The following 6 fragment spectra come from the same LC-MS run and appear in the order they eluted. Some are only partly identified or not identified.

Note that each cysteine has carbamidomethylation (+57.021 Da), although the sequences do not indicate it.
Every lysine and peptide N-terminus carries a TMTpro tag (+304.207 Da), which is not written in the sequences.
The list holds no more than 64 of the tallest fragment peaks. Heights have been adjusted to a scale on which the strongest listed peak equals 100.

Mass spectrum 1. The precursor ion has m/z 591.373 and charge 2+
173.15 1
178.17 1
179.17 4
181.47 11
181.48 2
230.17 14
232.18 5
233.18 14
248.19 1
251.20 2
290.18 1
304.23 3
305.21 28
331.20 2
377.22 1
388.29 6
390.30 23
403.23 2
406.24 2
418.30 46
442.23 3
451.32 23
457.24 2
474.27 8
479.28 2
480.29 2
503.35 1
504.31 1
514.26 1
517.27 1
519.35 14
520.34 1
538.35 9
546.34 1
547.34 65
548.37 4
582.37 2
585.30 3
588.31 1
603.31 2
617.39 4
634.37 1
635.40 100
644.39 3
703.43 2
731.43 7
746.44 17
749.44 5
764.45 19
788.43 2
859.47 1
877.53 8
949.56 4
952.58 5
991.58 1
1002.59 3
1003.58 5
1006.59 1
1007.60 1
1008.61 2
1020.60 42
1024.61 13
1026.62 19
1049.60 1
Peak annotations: no ion series assigned
Match: no reliable match

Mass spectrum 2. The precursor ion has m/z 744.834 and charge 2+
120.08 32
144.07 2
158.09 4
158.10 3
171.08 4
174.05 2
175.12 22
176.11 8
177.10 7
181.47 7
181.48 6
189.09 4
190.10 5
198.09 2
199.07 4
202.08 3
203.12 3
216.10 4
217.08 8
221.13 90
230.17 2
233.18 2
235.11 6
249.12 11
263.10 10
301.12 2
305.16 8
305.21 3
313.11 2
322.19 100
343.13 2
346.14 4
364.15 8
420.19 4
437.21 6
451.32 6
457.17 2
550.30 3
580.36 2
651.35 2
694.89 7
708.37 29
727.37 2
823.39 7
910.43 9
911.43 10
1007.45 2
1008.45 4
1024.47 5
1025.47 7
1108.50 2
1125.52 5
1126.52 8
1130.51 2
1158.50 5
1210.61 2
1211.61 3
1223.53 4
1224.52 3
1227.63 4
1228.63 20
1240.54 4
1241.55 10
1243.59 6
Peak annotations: no ion series assigned
Match: no peptide assigned

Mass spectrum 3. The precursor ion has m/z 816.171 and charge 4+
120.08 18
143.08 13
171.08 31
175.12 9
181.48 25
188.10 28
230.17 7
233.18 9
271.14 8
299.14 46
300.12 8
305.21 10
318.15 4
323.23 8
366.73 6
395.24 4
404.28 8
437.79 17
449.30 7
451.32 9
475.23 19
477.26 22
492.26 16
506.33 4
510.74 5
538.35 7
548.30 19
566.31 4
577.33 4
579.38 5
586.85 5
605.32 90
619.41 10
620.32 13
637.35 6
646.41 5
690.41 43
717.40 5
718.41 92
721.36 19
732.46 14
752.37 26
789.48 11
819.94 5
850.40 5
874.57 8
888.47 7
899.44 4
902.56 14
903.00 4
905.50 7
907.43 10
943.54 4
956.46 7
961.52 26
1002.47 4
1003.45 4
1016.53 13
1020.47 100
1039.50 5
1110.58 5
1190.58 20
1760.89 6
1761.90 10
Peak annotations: no ion series assigned
Match: unidentified

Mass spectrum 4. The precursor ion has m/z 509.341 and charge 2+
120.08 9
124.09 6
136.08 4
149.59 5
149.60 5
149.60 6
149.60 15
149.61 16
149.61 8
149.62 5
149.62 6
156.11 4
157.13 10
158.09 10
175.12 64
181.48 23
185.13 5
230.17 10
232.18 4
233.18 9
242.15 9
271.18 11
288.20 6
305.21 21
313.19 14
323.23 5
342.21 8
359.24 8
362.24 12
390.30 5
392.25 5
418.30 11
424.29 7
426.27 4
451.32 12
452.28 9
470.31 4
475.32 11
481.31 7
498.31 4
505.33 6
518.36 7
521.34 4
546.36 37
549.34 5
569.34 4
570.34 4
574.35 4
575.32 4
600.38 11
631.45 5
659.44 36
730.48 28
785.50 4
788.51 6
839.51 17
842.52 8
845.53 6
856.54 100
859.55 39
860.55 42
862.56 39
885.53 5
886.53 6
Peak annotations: {"y_1": 175.12, "y_2": 288.20, "y_3": 359.24, "y_6": 600.38, "b_1": 418.30, "b_2": 475.32, "b_3": 546.36, "b_4": 659.44, "b_5": 730.48, "y_1-NH3": 158.09, "y_2-NH3": 271.18, "y_3-NH3": 342.21, "a_1": 390.30, "a_3": 518.36, "a_4": 631.45, "int(GAL)": 242.15, "int(GALA)": 313.19, "intact tag": 305.21}
Match: LGALAIR (0.80)

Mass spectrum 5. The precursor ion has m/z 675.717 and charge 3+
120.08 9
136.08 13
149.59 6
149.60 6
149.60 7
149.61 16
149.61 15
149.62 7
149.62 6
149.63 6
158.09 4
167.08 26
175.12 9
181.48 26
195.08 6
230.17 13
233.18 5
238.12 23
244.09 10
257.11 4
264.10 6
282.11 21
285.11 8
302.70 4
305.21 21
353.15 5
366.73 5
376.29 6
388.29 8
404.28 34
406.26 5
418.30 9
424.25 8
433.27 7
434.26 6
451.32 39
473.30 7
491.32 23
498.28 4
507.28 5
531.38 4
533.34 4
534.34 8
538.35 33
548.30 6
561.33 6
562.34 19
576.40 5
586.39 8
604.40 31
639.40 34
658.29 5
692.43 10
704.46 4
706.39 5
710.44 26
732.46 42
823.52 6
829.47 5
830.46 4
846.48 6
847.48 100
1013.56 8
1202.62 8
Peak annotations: no ion series assigned
Match: unidentified

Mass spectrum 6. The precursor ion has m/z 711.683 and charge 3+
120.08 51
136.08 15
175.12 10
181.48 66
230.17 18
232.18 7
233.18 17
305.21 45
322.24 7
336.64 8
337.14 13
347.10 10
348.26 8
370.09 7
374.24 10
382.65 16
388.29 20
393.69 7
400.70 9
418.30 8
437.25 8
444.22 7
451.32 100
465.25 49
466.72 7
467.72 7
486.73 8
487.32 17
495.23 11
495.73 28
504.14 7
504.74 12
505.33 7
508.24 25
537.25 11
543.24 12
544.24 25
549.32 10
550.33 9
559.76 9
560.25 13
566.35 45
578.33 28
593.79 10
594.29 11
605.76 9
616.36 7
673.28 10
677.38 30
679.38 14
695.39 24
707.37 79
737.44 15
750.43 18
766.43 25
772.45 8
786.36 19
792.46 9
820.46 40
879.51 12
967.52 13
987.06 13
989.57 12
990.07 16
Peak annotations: no ion series assigned
Match: not identified

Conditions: The study covers Homo sapiens and Mus musculus. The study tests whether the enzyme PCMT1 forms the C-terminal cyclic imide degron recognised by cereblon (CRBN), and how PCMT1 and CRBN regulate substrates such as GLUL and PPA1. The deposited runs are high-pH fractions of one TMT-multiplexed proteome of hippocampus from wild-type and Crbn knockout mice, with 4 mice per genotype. The sample: run type: fraction series; material: hippocampus; tmt channels: wild type and Crbn knockout mice (4 each); fraction: 7. Digestion: trypsin. Spectra from Orbitrap Eclipse, fragmentation method HCD.